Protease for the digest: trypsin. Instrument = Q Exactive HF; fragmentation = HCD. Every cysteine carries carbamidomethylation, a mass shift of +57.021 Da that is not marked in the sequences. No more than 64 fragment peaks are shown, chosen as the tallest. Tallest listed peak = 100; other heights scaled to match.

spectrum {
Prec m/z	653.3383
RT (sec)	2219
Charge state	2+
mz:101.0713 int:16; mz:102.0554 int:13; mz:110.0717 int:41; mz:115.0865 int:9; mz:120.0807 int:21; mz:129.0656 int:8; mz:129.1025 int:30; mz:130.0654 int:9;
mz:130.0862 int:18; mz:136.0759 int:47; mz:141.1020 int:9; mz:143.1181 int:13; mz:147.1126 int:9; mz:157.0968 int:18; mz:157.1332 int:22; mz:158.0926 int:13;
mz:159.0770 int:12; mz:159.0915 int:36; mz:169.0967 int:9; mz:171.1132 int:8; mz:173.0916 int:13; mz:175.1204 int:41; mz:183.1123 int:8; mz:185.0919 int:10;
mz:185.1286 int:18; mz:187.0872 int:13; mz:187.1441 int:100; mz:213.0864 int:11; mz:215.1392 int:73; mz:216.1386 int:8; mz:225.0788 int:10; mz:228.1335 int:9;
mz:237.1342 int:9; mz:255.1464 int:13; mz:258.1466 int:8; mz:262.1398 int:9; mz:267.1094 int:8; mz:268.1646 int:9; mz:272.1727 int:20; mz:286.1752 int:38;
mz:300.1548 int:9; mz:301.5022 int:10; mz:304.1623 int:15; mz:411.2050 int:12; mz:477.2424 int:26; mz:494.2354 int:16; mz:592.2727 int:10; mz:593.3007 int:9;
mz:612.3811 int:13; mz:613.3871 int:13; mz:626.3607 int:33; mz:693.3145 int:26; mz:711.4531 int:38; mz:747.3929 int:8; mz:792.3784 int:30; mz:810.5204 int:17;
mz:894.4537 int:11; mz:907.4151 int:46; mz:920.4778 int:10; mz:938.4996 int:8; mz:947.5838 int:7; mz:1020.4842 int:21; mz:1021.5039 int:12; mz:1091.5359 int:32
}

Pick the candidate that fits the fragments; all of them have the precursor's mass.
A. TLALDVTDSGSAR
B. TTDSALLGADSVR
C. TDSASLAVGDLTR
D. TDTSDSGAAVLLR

It is A, TLALDVTDSGSAR. Matched b and y ions per candidate: 10 for A, 1 for B, 1 for C and 1 for D.

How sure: 99%
Labelled peaks:
| m/z | ion |
|---|---|
| 158.0926 | y1-NH3 |
| 175.1204 | y1 |
| 187.1441 | a2 |
| 215.1392 | b2 |
| 268.1646 | b3-H2O |
| 286.1752 | b3 |
| 300.1548 | internal-ALD |
| 477.2424 | y5 |
| 592.2727 | y6 |
| 693.3145 | y7 |
| 792.3784 | y8 |
| 907.4151 | y9 |
| 1020.4842 | y10 |
| 1091.5359 | y11 |
Probably mixed in: VGAEHVVGVALPR [z=2] - b2 157.0968, b3 228.1335, y2 272.1727, b5 494.2354, b6 593.3007, y6 612.3811, y7 711.4531, y8 810.5204, y9 947.5838